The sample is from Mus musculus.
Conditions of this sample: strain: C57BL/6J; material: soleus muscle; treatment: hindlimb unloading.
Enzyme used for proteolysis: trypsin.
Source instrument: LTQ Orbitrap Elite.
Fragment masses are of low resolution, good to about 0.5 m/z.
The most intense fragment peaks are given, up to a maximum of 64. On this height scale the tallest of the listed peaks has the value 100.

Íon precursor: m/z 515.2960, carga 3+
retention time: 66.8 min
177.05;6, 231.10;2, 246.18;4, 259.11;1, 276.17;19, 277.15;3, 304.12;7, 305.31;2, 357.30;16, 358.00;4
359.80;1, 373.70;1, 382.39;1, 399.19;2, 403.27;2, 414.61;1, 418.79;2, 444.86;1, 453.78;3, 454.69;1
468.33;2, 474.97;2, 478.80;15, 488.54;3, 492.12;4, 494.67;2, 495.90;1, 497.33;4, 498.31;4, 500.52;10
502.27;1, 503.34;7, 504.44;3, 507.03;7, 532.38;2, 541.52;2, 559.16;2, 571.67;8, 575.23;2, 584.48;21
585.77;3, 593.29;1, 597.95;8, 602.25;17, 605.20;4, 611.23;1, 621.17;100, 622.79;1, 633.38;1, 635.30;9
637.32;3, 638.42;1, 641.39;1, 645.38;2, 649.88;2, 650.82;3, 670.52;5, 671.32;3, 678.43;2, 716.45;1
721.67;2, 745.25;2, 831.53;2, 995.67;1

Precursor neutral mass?
1542.866 Da, obtained as 3 × (m/z − 1.00728).

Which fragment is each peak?
246.18 (y2+) | 507.03 (y9++) | 571.67 (y10++) | 621.17 (y11++) | 670.52 (y12++) | 304.12 (b2+) | 831.53 (b7+) | 649.88 (b11++) | 177.05 (a1+) | 276.17 (a2+) | 357.30 (y6++ or y3-H2O+)

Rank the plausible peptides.
(cam)-FVVELADPKLEVK (confidence 0.85)